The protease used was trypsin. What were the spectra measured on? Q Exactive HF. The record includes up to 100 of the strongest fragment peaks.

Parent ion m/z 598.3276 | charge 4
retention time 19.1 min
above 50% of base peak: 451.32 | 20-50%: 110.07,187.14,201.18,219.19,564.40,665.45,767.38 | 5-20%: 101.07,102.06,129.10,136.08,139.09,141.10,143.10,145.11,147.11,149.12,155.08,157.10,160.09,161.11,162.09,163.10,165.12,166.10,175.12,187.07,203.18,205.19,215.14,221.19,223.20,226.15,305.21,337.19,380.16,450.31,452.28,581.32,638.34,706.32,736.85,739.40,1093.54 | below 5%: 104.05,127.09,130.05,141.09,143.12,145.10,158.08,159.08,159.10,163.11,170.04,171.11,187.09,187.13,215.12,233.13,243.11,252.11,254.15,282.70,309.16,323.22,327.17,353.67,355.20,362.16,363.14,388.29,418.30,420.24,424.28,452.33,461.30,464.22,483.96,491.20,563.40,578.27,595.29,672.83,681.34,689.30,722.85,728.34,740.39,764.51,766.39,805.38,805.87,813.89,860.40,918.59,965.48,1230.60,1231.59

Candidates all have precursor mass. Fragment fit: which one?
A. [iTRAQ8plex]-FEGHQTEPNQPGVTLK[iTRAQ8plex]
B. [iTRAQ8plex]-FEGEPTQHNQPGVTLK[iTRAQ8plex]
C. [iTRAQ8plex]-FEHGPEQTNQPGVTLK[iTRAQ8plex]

B, sequence [iTRAQ8plex]-FEGEPTQHNQPGVTLK[iTRAQ8plex]. b and y ion matches: 13 for A, 16 for B and 12 for C.

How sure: 0.99
Labelled peaks:
  451.32 y1+
  564.40 y2+
  282.70 y2++
  665.45 y3+
  764.51 y4+
  918.59 y6+
  452.28 b1+
  581.32 b2+
  638.34 b3+
  767.38 b4+
  965.48 b6+
  1093.54 b7+
  1230.60 b8+
  672.83 b9++
  736.85 b10++
  813.89 b12++
  728.34 b10-NH3++
  805.38 b12-NH3++
  424.28 a1+
  254.15 int PGV
  309.16 int PTQ-H2O
  327.17 int PTQ
  355.20 int PGVT
  380.16 int QHN
  464.22 int PTQH
  578.27 int PTQHN
  706.32 int PTQHNQ
  101.07 imm(Q)
  102.06 imm(E)
  110.07 imm(H)
  305.21 whole tag